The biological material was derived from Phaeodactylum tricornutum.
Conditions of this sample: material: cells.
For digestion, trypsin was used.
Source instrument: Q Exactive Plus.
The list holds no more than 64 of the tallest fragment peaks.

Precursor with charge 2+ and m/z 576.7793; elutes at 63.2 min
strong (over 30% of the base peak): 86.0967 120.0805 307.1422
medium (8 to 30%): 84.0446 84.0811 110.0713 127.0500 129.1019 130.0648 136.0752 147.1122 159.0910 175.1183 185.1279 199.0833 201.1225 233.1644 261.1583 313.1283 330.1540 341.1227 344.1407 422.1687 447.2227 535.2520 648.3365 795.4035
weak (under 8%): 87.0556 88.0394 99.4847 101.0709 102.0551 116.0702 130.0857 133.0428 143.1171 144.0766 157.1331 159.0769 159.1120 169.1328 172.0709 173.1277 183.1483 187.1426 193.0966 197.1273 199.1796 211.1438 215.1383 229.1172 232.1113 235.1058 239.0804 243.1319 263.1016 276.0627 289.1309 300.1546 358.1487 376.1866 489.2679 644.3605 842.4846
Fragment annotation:
mz,ion
147.11,y1
307.14,y2
422.17,y3
535.25,y4
648.34,y5
795.40,y6
172.07,b1
358.15,b2
129.10,y1-H2O
130.09,y1-NH3
289.13,y2-H2O
341.12,b2-NH3
144.08,a1
330.15,a2
201.12,internal ID-CO
229.12,internal ID
233.16,internal FI-CO
261.16,internal FI
276.06,internal DC[+57.0215]
489.27,internal FIID
84.08,imm(K-NH3)
86.10,imm(L/I)
87.06,imm(N)
88.04,imm(D)
120.08,imm(F)
133.04,imm(C(cam))
159.09,imm(W)
Match: [+57.0215]-NWFIIDC[+57.0215]K
Estimated probability: 85%
Close rivals: other (confidence 15%)
Precursor mass error: +0.6 ppm
Cleavages seen: 7 of 7
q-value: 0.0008